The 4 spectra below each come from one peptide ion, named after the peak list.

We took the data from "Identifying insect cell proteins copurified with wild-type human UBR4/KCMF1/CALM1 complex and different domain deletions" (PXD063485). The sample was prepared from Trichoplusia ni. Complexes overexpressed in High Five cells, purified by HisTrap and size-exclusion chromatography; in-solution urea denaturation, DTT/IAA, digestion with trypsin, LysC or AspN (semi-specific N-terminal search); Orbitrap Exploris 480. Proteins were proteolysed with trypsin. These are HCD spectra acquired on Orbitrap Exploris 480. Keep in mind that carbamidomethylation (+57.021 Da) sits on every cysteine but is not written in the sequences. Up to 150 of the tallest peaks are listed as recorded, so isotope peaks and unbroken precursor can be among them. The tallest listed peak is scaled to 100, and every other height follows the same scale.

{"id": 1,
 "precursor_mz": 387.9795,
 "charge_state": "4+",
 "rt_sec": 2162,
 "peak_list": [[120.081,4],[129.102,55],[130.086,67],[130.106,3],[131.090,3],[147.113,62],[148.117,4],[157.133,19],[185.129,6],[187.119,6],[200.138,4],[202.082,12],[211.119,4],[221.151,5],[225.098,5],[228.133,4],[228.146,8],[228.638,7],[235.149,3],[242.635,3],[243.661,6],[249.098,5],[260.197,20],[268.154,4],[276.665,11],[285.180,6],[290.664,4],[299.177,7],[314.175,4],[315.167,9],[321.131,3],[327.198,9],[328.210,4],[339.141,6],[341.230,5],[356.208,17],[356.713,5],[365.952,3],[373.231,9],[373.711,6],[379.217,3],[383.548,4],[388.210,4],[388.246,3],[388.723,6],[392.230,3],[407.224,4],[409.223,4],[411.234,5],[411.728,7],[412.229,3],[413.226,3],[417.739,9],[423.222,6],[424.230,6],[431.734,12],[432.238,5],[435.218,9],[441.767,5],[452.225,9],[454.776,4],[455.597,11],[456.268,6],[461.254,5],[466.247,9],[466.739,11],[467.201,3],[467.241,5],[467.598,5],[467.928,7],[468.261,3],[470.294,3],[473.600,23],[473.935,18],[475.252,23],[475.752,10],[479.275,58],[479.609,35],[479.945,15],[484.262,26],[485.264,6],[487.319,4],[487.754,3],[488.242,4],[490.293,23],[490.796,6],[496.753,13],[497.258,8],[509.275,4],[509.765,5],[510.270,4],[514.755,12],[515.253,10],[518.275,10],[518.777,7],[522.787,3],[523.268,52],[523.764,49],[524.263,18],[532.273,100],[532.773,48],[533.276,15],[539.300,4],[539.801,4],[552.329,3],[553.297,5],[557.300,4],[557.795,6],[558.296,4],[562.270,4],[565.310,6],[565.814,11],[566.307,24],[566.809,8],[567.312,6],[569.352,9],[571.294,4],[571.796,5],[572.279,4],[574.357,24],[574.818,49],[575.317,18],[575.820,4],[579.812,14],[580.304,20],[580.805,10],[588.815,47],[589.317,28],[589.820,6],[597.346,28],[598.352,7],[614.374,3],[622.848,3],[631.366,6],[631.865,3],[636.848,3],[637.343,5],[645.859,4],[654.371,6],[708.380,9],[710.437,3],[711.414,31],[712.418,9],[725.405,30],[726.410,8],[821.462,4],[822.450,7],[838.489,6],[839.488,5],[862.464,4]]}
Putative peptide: LARQQLQHSNIIK (confidence 99%)
Error: -0.5 ppm
Bonds covered: 12 of 12
Taxon: Trichoplusia ni
Stretches of unproven order: none
Explained peaks: 130.086 = y1-NH3, 147.113 = y1, 479.275 = y12^3, 129.102 = y1-H2O, 588.815 = b10^2, 479.609 = y12^3 isotope, 711.414 = y6, 589.317 = b10^2 isotope, 597.346 = b5, 484.262 = internal ARQQ, 574.357 = y5, 580.304 = b10-NH3^2, 260.197 = y2, 157.133 = a2, 356.208 = y6^2, 479.945 = y12^3 2nd isotope, 579.812 = b10-H2O^2, 455.597 = y11^3, 580.805 = b10-NH3^2 isotope, 712.418 = y6 isotope, 452.225 = internal HSNI, 315.167 = internal SNI, 569.352 = a5, 299.177 = b5^2, 598.352 = b5 isotope, 411.728 = y7-NH3^2, 822.450 = y7-NH3, 339.141 = internal HSN, 485.264 = internal ARQQ isotope, 838.489 = b7, 589.820 = b10^2 2nd isotope, 185.129 = b2, 411.234 = b7-NH3^2, 341.230 = b3, 356.713 = y6^2 isotope, 637.343 = b11-NH3^2 isotope, 839.488 = b7 isotope, 487.319 = y4, 821.462 = b7-NH3, 148.117 = y1 isotope, 290.664 = b5-NH3^2, 130.106 = y1-H2O isotope, 413.226 = internal RQQ, 636.848 = b11-NH3^2, 710.437 = b6, 131.090 = y1-NH3 isotope, 412.229 = y7-NH3^2 isotope, 522.787 = b9-H2O^2, 235.149 = b4^2, 470.294 = y4-NH3, 321.131 = internal HSN-H2O, 467.201 = internal QHSN

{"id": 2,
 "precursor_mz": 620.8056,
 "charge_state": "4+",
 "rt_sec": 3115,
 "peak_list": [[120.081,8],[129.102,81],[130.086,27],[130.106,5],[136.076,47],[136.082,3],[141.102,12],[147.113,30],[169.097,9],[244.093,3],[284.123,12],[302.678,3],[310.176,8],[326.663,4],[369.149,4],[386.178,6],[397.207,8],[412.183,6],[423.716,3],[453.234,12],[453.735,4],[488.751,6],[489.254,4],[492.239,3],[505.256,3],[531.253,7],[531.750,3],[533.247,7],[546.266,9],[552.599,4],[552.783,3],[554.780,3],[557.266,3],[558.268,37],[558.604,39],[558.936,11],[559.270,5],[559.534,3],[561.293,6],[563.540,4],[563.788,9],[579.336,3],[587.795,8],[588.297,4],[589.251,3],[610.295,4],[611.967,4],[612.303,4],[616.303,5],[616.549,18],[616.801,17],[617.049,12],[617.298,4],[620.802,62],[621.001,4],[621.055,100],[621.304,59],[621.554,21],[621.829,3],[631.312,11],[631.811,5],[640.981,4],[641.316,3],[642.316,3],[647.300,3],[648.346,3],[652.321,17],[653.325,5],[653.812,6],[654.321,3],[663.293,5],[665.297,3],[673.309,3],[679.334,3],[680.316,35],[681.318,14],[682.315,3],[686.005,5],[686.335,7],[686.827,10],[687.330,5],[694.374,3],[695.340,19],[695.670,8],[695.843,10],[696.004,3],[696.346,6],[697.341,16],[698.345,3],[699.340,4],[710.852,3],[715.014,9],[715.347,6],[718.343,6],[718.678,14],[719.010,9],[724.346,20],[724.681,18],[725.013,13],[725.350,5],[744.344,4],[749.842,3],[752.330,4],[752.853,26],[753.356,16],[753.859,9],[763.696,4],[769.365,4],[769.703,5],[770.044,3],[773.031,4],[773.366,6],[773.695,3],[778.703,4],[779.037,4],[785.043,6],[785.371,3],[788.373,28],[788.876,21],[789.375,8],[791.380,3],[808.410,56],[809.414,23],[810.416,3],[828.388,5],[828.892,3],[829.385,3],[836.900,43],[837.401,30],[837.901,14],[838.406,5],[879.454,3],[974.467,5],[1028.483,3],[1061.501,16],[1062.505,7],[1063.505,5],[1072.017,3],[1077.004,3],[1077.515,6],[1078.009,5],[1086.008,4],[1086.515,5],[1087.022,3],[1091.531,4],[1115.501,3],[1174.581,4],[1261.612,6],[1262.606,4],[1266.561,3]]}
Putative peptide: NDRFFKPADQSLSGNRSYSYK (confidence 99%)
Error: +2.1 ppm
Bonds covered: 17 of 20
Taxon: Trichoplusia ni
Stretches of unproven order: N1-D2, G14-R16
Explained peaks: 621.055 = precursor^4 isotope, 129.102 = y1-H2O, 620.802 = precursor^4, 621.304 = precursor^4 2nd isotope, 808.410 = b6, 136.076 = imm(Y), 836.900 = y15^2, 558.604 = y15^3 isotope, 558.268 = y15^3, 680.316 = b5, 837.401 = y15^2 isotope, 147.113 = y1, 788.373 = y14^2, 130.086 = y1-NH3, 752.853 = y13^2, 809.414 = b6 isotope, 621.554 = precursor^4 3rd isotope, 788.876 = y14^2 isotope, 724.346 = b19^3, 695.340 = y12^2, 616.549 = precursor-NH3^4, 724.681 = b19^3 isotope, 616.801 = precursor-NH3^4 isotope, 652.321 = a5, 1061.501 = y9, 753.356 = y13^2 isotope, 837.901 = y15^2 2nd isotope, 681.318 = b5 isotope, 725.013 = b19^3 2nd isotope, 617.049 = precursor-NH3^4 2nd isotope, 453.234 = b7^2, 141.102 = internal PA-CO, 284.123 = internal PAD, 631.312 = y11^2, 558.936 = y15^3 2nd isotope, 695.843 = y12^2 isotope, 686.827 = y12-NH3^2, 753.859 = y13^2 2nd isotope, 546.266 = b9^2, 563.788 = y19^4 isotope, 169.097 = internal PA, 310.176 = y2, 587.795 = y10^2, 397.207 = y3, 120.081 = imm(F), 789.375 = y14^2 2nd isotope, 1062.505 = y9 isotope, 533.247 = b4, 686.335 = y12-H2O^2, 531.253 = y9^2, 1261.612 = y11, 488.751 = b8^2, 653.812 = b11^2, 696.346 = y12^2 2nd isotope, 1077.515 = b19-H2O^2 isotope, 386.178 = b3, 412.183 = internal PADQ, 631.811 = y11^2 isotope, 616.303 = precursor-H2O^4, 1063.505 = y9 2nd isotope, 974.467 = y8, 559.270 = y15^3 3rd isotope, 828.388 = y15-NH3^2, 653.325 = a5 isotope, 130.106 = y1-H2O isotope, 838.406 = y15^2 3rd isotope, 687.330 = y12-NH3^2 isotope, 725.350 = b19^3 3rd isotope, 663.293 = b5-NH3, 1086.515 = b19^2 isotope, 1078.009 = b19-H2O^2 2nd isotope, 1262.606 = y11 isotope, 617.298 = precursor-NH3^4 3rd isotope, 453.735 = b7^2 isotope, 612.303 = b16^3 isotope, 1174.581 = y10, 489.254 = b8^2 isotope, 1086.008 = b19^2, 610.295 = b10^2, 779.037 = b20^3 isotope, 369.149 = b3-NH3, 611.967 = b16^3, 563.540 = y19^4, 1091.531 = b9, 640.981 = b17^3, 744.344 = y13-NH3^2, 588.297 = y10^2 isotope, 778.703 = b20^3, 791.380 = b6-NH3, 810.416 = b6 2nd isotope, 531.750 = y9^2 isotope, 1077.004 = b19-H2O^2, 828.892 = y15-NH3^2 isotope, 244.093 = internal DQ, 647.300 = y5, 579.336 = internal RFFK, 641.316 = b17^3 isotope, 1087.022 = b19^2 2nd isotope, 682.315 = b5 2nd isotope

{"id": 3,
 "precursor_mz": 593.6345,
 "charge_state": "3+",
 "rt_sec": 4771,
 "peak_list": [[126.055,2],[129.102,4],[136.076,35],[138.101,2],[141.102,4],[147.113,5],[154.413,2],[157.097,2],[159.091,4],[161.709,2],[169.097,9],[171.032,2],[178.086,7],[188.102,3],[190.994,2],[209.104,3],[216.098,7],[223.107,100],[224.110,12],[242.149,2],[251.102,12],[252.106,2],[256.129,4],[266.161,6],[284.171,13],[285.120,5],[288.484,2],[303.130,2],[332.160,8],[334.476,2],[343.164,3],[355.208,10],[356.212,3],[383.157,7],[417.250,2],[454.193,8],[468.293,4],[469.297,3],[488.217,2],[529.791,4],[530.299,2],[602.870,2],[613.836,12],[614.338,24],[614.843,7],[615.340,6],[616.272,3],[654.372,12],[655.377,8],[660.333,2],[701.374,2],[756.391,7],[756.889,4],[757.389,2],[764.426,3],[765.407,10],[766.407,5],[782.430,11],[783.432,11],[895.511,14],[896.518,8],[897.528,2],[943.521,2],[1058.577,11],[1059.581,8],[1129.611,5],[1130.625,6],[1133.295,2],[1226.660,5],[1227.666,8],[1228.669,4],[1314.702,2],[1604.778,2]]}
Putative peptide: SYQSSPAYIQWLAHK (confidence 99%)
Error: +1.6 ppm
Bonds covered: 11 of 14
Taxon: Trichoplusia ni
Stretches of unproven order: S1-Y2, Q3-S5
Explained peaks: 223.107 = a2, 136.076 = imm(Y), 895.511 = y7, 284.171 = y2, 613.836 = y10^2, 251.102 = b2, 654.372 = y5, 224.110 = a2 isotope, 782.430 = y6, 1058.577 = y8, 783.432 = y6 isotope, 765.407 = y6-NH3, 355.208 = y3, 169.097 = internal PA, 655.377 = y5 isotope, 1059.581 = y8 isotope, 896.518 = y7 isotope, 332.160 = internal PAY, 1227.666 = y10 isotope, 216.098 = internal QS, 756.391 = y13-NH3^2, 1130.625 = y9 isotope, 266.161 = y2-H2O, 1226.660 = y10, 147.113 = y1, 766.407 = y6-NH3 isotope, 1129.611 = y9, 285.120 = internal QSS-H2O, 1228.669 = y10 2nd isotope, 756.889 = y13-NH3^2 isotope, 129.102 = y1-H2O, 141.102 = internal PA-CO, 529.791 = y8^2, 468.293 = y4, 159.091 = imm(W), 256.129 = internal SPA, 209.104 = internal AH, 188.102 = internal QS-CO, 356.212 = y3 isotope, 897.528 = y7 2nd isotope, 242.149 = internal IQ, 757.389 = y13-NH3^2 2nd isotope, 303.130 = internal QSS, 252.106 = b2 isotope

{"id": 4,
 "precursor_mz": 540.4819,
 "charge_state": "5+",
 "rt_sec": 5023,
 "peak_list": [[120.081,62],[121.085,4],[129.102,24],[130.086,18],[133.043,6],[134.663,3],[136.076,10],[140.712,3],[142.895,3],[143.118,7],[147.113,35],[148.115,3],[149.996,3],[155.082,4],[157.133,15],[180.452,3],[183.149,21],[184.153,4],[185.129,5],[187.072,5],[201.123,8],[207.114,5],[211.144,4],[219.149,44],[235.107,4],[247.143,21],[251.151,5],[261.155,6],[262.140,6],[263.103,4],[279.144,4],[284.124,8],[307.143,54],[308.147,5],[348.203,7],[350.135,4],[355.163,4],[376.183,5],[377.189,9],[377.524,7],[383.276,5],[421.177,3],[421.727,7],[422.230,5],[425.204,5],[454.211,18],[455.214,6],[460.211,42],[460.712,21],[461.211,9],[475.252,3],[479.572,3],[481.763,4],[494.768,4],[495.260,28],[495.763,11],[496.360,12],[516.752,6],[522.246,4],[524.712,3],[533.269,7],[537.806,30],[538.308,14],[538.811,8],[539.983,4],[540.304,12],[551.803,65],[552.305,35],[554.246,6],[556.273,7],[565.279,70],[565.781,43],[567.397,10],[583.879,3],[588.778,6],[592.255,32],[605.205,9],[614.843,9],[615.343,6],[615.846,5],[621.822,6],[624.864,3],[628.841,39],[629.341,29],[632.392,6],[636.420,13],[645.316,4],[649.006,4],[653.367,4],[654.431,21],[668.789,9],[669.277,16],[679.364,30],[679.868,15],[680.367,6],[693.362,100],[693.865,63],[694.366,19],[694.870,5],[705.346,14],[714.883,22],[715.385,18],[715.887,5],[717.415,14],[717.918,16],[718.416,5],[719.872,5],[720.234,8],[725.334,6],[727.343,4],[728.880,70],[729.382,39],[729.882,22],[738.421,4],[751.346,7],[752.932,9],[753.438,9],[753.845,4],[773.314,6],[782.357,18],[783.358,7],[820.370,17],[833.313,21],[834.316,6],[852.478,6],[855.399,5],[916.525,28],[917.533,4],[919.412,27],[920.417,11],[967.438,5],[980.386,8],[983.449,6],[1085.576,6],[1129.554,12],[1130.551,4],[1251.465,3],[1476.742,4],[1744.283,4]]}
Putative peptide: AISREREFLPGEAIPIHIDEYDK (confidence 99%)
Error: -1.2 ppm
Bonds covered: 16 of 22
Taxon: Trichoplusia ni
Stretches of unproven order: A1-I2, S3-E7, P10-G11
Explained peaks: 693.362 = b12^2, 728.880 = b13^2, 565.279 = y9^2, 551.803 = b9^2, 693.865 = b12^2 isotope, 120.081 = imm(F), 307.143 = y7^3, 565.781 = y9^2 isotope, 460.211 = y7^2, 729.382 = b13^2 isotope, 628.841 = b11^2, 552.305 = b9^2 isotope, 147.113 = y1, 629.341 = b11^2 isotope, 495.260 = b8^2, 919.412 = y7, 129.102 = y1-H2O, 729.882 = b13^2 2nd isotope, 460.712 = y7^2 isotope, 183.149 = internal LP-CO, 694.366 = b12^2 2nd isotope, 782.357 = y6, 130.086 = y1-NH3, 669.277 = y5, 157.133 = a2, 1129.554 = y9, 495.763 = b8^2 isotope, 920.417 = y7 isotope, 136.076 = imm(Y), 377.189 = y9^3, 461.211 = y7^2 2nd isotope, 284.124 = internal PGE, 201.123 = internal IS, 783.358 = y6 isotope, 348.203 = b6-H2O^2, 556.273 = y9-H2O^2, 421.727 = b7^2, 377.524 = y9^3 isotope, 516.752 = y8^2, 621.822 = y10^2, 554.246 = y4, 262.140 = y2, 1085.576 = b9-NH3, 185.129 = b2, 422.230 = b7^2 isotope, 694.870 = b12^2 3rd isotope, 719.872 = b13-H2O^2, 187.072 = internal GE, 251.151 = internal IH, 425.204 = y3, 155.082 = internal PG, 121.085 = imm(F) isotope, 211.144 = internal LP, 184.153 = internal LP-CO isotope, 1130.551 = y9 isotope, 355.163 = internal PGEA, 148.115 = y1 isotope